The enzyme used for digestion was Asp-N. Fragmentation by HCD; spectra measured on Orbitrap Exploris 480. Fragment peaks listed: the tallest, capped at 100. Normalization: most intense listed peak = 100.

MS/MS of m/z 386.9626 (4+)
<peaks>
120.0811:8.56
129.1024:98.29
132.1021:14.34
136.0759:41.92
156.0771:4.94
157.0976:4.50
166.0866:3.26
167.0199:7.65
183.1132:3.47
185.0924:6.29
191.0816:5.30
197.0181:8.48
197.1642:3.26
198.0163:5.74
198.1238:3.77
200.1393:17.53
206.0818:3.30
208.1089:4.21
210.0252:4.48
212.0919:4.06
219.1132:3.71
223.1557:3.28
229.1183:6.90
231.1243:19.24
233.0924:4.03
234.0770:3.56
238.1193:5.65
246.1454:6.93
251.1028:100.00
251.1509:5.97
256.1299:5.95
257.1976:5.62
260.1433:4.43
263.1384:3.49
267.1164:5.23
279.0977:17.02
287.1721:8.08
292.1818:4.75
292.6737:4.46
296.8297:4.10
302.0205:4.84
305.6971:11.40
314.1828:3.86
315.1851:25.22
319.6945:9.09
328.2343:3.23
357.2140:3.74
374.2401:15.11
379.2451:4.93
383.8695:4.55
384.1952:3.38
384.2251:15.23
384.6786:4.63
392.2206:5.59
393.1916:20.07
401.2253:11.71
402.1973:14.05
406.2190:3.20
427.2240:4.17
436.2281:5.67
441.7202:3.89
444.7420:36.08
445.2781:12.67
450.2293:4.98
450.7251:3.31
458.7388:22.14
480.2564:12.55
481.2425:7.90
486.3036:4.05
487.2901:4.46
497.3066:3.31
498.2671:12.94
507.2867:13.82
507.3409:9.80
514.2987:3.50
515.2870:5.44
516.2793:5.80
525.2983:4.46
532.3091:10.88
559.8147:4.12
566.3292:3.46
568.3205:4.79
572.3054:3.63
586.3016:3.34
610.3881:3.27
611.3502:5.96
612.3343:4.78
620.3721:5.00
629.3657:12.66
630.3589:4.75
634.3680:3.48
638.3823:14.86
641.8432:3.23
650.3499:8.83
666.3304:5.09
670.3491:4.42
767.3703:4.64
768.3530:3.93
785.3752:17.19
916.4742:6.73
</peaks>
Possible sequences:
* DYMKKHIPSAKNL (near certain, 99%)
Modifications: none; Chemical formula: C69H113N19O19S; Error: +2.1 ppm; Intensity explained: 53%; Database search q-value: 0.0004; Observed mass: 1543.821 Da; Stretches of unproven order: D1-Y2, M3-K5
Annotation: y1 132.10, y2 246.15, y3 374.24, y4 445.28, y5 532.31, y6 629.37, y6 2+ 315.19, b2 279.10, b5 666.33, b6 2+ 402.20, b7 916.47, b7 2+ 458.74, b10 2+ 586.30, b11 2+ 650.35, y2-NH3 229.12, y3-NH3 357.21, y5-H2O 514.30, y5-NH3 515.29, y6-H2O 611.35, y6-NH3 612.33, b6-H2O 785.38, b6-H2O 2+ 393.19, b7-NH3 2+ 450.23, b8-H2O 2+ 498.27, a2 251.10, internal PS-CO 157.10, internal PS 185.09, internal AK 200.14, internal HI-CO 223.16, internal PSA-H2O 238.12, internal HI 251.15, internal PSA 256.13, internal KK 257.20, internal MK 260.14, internal SAK 287.17, internal AKN 314.18, internal KHI 379.25, internal PSAK 384.23, internal KKHI 507.34, internal MKKH 525.30, immonium Y 136.08